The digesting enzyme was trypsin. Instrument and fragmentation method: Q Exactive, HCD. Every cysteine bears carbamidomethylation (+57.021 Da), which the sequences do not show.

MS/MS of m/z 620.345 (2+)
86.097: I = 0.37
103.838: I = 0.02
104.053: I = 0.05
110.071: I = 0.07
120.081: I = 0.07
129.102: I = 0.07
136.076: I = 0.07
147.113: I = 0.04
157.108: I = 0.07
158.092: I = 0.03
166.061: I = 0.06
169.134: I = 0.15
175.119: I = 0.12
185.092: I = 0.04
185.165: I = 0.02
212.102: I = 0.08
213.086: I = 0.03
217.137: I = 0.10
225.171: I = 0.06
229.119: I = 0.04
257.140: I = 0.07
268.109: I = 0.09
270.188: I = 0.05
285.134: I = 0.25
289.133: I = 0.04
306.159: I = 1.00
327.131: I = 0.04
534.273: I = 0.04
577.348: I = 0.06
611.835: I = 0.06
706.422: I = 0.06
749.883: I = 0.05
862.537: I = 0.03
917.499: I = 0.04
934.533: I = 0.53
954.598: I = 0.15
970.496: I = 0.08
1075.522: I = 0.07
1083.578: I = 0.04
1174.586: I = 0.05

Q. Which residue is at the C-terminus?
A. Arginine, symbol R.

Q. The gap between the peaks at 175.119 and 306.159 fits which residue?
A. The gap is 131.040, which matches methionine (M), residue mass 131.040.

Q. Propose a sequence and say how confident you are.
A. RIPLPEIDMR [0.99]

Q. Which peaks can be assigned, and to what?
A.
86.097: imm. L/I
104.053: imm. M
157.108: y1-H2O
158.092: y1-NH3
175.119: y1
229.119: internal ID
270.188: b2
289.133: y2-NH3
306.159: y2
534.273: y4
611.835: parent-NH3++
706.422: b6
917.499: b8-NH3
934.533: b8
970.496: y8
1083.578: y9

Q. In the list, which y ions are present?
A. y1, y2, y4, y8 and y9.